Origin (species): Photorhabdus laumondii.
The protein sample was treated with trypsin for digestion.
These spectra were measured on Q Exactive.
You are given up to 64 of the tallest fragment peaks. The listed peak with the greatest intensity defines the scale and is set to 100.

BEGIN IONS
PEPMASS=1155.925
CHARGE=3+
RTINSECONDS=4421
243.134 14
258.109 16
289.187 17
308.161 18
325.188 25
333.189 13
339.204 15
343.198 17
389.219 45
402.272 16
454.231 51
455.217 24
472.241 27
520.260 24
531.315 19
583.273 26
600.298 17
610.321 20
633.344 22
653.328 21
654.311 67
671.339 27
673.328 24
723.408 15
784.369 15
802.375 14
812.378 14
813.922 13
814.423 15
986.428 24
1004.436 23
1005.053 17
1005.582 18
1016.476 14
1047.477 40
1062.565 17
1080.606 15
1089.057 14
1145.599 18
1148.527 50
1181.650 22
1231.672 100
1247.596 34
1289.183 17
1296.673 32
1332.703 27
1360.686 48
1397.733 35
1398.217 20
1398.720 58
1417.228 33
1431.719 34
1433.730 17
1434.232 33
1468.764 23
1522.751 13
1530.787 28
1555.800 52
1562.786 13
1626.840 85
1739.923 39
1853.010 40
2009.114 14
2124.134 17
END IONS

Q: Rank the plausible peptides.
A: QTIEQAMSDPQIDGVLIASATDTHADLIELAAK
Certainty: 99%
Also possible: none close

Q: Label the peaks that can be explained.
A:
ion	m/z
y3+	289.187
y4+	402.272
y5+	531.315
y10+	1080.606
y11+	1181.650
y12+	1296.673
y13+	1397.733
y14+	1468.764
y15+	1555.800
y16+	1626.840
y16++	813.922
y17+	1739.923
y18+	1853.010
y20+	2009.114
y20++	1005.053
y21+	2124.134
y21++	1062.565
y24++	1231.672
y25++	1289.183
y26++	1332.703
y27++	1398.217
y28++	1433.730
b3+	343.198
b4+	472.241
b5+	600.298
b6+	671.339
b7+	802.375
b9+	1004.436
b3-H2O+	325.188
b4-H2O+	454.231
b4-NH3+	455.217
b5-NH3+	583.273
b6-H2O+	653.328
b6-NH3+	654.311
b7-H2O+	784.369
b9-H2O+	986.428
internal-IE	243.134
internal-EQ	258.109
internal-PQI	339.204
internal-PQIDGV	610.321
y16++ isotope	814.423
y27++ isotope	1398.720
y28++ isotope	1434.232
Apparently also in the isolation window: LFQMIIEDSVLTQQALLQQHLNQTPQDSAR (3+, m/z 1155.94): y3+ 333.189, b3+ 389.219, b4+ 520.260, b5+ 633.344, y6+ 673.328, y9+ 1016.476, y13+ 1522.751